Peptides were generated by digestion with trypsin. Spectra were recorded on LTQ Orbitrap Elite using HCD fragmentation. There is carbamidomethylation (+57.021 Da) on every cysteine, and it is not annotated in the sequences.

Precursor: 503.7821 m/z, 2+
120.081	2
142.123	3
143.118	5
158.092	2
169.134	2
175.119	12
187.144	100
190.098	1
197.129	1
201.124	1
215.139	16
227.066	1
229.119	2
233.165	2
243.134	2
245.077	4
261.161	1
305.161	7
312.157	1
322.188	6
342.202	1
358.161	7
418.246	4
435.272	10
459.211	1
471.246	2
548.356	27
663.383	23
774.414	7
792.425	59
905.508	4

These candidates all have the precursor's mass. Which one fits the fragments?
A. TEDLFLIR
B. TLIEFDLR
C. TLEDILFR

Final answer: C, TLEDILFR.

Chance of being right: 99%
Peaks accounted for: 187.144 a_2 | 792.425 y_6 | 548.356 y_4 | 663.383 y_5 | 215.139 b_2 | 175.119 y_1 | 435.272 y_3 | 305.161 y_2-NH3 | 774.414 y_6-H2O | 358.161 int LED | 322.188 y_2 | 418.246 y_3-NH3 | 245.077 int ED | 905.508 y_7 | 158.092 y_1-NH3 | 243.134 int LE | 229.119 int DI | 120.081 F immonium | 233.165 int LF-CO | 471.246 int LEDI | 459.211 b_4 | 261.161 int LF | 197.129 b_2-H2O | 227.066 int ED-H2O | 342.202 int DIL | 201.124 int DI-CO